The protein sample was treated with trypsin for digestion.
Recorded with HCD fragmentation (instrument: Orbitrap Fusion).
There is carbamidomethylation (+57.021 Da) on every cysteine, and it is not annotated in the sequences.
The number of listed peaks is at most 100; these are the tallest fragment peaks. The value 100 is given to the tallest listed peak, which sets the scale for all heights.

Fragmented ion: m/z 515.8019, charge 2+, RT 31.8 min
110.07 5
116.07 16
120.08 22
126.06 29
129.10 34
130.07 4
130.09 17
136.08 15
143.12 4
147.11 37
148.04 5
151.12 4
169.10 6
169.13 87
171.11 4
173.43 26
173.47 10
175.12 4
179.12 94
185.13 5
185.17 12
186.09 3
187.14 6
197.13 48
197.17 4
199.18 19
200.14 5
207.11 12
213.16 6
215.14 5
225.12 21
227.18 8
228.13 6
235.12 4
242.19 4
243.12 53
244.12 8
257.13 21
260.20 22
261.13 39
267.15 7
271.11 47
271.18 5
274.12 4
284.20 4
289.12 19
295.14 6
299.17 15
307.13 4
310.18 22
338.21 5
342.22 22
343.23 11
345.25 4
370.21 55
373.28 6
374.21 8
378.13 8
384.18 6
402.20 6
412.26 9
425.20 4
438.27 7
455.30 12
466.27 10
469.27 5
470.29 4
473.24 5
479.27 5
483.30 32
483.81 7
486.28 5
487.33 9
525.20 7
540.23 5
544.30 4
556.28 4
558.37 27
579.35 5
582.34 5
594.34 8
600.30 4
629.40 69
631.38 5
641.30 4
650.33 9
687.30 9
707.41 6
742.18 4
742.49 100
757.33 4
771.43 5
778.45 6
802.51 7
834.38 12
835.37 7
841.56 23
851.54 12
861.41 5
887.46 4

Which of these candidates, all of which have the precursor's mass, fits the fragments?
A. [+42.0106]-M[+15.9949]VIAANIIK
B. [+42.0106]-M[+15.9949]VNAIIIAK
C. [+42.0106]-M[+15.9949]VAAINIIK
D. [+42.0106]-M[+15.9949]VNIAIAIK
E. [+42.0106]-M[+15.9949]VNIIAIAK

The answer is [+42.0106]-M[+15.9949]VIAANIIK, option A. The matched b and y ions number 10 for A, 4 for B, 7 for C, 5 for D and 4 for E.

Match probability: 0.90
Ion assignments:
- y1-18, 129.10
- y1-17, 130.09
- y1, 147.11
- b2-64, 225.12
- y2-18, 242.19
- AAN internal, 257.13
- y2, 260.20
- a2, 261.13
- b2-18, 271.11
- VIA internal, 284.20
- b2, 289.12
- ANI internal, 299.17
- b3-64, 338.21
- IAAN internal, 370.21
- y3, 373.28
- a3, 374.21
- b4, 473.24
- p-64(2+), 483.81
- y4, 487.33
- y5, 558.37
- y6, 629.40
- b6-17, 641.30
- b7-64, 707.41
- y7, 742.49
- y8, 841.56